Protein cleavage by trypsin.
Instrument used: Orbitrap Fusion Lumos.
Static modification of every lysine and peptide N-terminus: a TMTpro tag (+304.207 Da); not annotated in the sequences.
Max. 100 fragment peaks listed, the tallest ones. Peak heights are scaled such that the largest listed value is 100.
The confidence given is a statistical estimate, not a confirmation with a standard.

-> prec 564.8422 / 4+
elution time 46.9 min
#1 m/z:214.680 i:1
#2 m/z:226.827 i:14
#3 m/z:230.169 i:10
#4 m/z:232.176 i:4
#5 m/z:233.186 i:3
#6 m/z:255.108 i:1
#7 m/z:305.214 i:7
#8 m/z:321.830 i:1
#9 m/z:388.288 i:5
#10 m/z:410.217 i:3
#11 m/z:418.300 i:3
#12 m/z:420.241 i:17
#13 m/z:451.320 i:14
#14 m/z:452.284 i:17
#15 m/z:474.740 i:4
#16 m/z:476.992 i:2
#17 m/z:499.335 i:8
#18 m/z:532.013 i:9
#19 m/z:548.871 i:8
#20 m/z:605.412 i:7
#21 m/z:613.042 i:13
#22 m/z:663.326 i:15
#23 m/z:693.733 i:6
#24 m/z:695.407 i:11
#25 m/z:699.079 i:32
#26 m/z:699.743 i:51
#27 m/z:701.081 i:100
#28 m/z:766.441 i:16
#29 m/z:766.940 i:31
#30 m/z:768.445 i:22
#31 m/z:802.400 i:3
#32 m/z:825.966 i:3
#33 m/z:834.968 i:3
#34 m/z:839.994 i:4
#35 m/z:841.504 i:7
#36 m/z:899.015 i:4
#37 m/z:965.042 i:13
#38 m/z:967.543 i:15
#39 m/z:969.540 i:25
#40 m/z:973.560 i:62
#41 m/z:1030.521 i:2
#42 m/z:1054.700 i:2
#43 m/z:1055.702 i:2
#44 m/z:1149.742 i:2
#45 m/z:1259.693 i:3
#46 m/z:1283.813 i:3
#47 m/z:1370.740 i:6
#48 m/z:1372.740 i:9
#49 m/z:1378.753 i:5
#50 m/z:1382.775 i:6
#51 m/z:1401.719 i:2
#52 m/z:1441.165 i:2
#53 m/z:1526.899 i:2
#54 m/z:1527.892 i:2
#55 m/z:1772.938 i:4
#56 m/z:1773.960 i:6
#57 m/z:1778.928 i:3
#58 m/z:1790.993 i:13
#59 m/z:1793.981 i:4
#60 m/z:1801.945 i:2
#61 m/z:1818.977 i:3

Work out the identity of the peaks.
451.320 = y1; 499.335 = y3++; 548.871 = y4++; 605.412 = y5++; 532.013 = y8+++; 613.042 = y10+++; 420.241 = b1; 663.326 = b3; 410.217 = b4++; 474.740 = b5++; 1259.693 = b8; 802.400 = b4-NH3; 305.214 = intact tag

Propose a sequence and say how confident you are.
DQDREVLVNKK (99%)

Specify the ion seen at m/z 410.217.
m/z 410.217 is identified as b4++, representing the first 4 residues (DQDR), charge 2+.

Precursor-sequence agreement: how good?
The calculated m/z equals 564.8428; accordingly, the error equals -1.0 ppm.